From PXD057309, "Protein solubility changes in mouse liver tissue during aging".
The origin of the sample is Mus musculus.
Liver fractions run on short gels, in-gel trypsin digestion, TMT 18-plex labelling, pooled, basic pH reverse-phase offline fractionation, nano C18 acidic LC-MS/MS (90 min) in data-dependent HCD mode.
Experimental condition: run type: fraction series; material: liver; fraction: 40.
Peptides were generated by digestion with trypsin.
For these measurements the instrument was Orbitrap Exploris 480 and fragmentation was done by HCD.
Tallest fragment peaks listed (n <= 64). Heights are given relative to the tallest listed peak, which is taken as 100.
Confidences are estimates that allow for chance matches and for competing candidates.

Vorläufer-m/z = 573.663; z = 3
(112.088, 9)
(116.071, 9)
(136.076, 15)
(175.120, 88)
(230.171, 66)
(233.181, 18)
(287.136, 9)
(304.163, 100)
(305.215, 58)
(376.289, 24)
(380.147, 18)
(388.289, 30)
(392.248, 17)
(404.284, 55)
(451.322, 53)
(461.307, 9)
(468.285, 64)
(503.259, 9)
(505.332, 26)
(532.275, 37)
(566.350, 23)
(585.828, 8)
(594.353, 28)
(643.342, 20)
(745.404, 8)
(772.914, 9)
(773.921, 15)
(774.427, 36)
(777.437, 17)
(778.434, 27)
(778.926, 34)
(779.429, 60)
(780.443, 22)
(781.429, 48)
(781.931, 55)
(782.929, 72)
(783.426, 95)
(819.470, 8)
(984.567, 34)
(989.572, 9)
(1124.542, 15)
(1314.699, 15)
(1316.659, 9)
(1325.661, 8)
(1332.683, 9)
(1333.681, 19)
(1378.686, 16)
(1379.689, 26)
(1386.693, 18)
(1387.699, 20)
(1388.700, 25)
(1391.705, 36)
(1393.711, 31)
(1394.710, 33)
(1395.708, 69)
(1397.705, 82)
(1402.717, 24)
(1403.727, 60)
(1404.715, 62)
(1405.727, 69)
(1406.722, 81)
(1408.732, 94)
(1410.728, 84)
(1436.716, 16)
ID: (tmtpro)-SFSK(tmtpro)EVEER
Confidence: favoured, 70%
Neutral mass: 1717.967 Da
What each peak is: 112.088: imm R-NH3; 175.120: y1; 287.136: y2-NH3; 304.163: y2; 305.215: cleaved tag; 392.248: b1; 532.275: y4; 594.353: b5²⁺